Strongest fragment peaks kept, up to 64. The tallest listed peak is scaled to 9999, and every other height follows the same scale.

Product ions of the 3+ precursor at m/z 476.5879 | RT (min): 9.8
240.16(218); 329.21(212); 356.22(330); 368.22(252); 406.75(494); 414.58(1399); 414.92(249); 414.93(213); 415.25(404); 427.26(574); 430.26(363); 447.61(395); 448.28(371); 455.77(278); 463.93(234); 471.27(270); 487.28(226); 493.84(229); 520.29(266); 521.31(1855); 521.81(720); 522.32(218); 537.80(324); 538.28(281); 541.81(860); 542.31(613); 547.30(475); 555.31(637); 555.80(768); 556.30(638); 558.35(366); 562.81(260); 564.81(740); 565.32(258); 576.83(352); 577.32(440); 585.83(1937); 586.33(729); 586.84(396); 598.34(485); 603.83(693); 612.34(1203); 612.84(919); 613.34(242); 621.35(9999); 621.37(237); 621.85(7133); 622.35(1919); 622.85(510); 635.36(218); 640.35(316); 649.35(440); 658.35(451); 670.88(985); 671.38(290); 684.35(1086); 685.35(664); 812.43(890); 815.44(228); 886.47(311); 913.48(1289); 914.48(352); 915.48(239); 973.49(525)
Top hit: SVAEKTKEQASHL (confidence 99%)
Calculated monoisotopic mass: 1426.7416 Da
Protein: Beta-synuclein (SNCB, Q16143)
Position in protein: 54-66
Organism: Homo sapiens
Peptide ends: one end was not made by the enzyme
What each peak is: 240.16 (b3-H2O); 356.22 (y3); 406.75 (y7++); 414.58 (y11+++); 427.26 (y4); 521.31 (y9++); 538.28 (y5-NH3); 555.31 (y5); 585.83 (y10++); 598.34 (b6-H2O); 612.34 (y11-H2O++); 621.35 (y11++); 670.88 (y12++); 684.35 (y6); 812.43 (y7); 913.48 (y8); 914.48 (y8 13C)

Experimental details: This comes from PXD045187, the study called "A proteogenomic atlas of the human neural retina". organism=Homo sapiens. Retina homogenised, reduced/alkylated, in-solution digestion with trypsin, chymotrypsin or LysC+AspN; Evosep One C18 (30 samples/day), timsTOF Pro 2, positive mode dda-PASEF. Experimental condition: material: neural retina; clinical group: healthy (no visual impairment). Digestion was done with chymotrypsin. Acquisition instrument: timsTOF Pro 2. Expect fragment mass errors of up to 0.5 m/z.